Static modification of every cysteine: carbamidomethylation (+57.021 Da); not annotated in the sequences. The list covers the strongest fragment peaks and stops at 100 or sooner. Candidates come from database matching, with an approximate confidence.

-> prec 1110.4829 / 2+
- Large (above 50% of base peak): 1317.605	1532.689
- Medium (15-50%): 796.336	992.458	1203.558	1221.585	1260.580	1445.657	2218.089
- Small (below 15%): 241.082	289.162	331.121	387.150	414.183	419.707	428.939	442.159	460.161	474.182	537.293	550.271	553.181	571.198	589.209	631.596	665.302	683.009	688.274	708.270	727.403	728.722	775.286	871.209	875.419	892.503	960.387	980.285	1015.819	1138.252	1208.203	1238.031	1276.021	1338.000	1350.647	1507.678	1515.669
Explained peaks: 289.162 y2 +NR | 550.271 y4 +NF | 665.302 y5 +D | 796.336 y6 +M | 992.458 y8 +PV | 1203.558 y10 +PN | 1260.580 y11 +G | 1317.605 y12 +G | 1445.657 y13 +Q | 1532.689 y14 +S | 387.150 b3 +[+42.0106]-SEQ | 474.182 b4 +S | 589.209 b5 +D | 688.274 b6 +V | 960.387 b9 +SQG | 1515.669 y14-17 | 241.082 b2-18 | 571.198 b5-18 | 331.121 int(QSD)
Peptide call: [+42.0106]-SEQSDVSQGGPNPVMDNFNR 99%
Mods: acetylation on the N-terminus; Calculated mass: 2218.9549 Da; Explained intensity: 70%; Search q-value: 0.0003; Source protein: Reticulon-like protein (LOC112279908, A9TWT4); Position in protein: 2-21; Precursor neutral mass: 2218.951 Da; Stretches of unproven order: S1-Q3, P11-N12, P13-V14, N17-F18, N19-R20

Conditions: Organism: Physcomitrium patens. Protease for the digest: trypsin. Note that the instrument was LTQ Orbitrap Velos.